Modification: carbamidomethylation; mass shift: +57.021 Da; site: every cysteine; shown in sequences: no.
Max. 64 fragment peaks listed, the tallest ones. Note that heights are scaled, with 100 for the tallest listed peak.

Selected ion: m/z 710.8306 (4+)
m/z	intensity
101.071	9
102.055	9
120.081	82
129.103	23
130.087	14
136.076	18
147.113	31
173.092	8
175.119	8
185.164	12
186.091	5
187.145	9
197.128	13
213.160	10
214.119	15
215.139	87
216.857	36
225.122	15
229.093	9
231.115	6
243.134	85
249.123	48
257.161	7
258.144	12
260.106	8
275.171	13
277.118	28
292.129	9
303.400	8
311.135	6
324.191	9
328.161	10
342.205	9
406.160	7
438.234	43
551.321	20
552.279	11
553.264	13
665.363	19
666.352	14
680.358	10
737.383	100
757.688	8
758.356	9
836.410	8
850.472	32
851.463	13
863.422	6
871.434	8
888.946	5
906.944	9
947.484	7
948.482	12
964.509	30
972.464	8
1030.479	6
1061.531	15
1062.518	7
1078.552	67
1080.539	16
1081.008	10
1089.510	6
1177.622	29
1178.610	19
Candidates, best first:
1. FEEFQTDMAAHEERVNEVNQFAAK | 0.90
Mods: none | Elemental formula: C123H182N34O42S | Calculated monoisotopic mass: 2839.2872 Da | Explained intensity: 22% | Protein match: Spectrin alpha chain, non-erythrocytic 1 (SPTAN1, Q13813) | Residues: 191-214 | Organism: Homo sapiens | Order not fixed by the main ion series: F1-E2, F4-D7, A10-A23
Annotated peaks: 101.071: immonium Q, 102.055: immonium E, 120.081: immonium F, 129.103: y1-H2O, 130.087: y1-NH3, 147.113: y1, 249.123: a2, 277.118: b2, 406.160: b3, 871.434: y15(2+), 906.944: y16(2+), 972.464: y17(2+)

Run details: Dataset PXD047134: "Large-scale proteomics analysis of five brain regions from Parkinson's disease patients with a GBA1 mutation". Species of origin: Homo sapiens. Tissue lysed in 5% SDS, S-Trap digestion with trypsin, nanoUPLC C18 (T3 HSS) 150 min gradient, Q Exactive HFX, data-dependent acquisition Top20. Sample details: material: brain tissue; clinical group: idiopathic Parkinson's disease. The protease used was trypsin. Tandem mass spectra were obtained by HCD.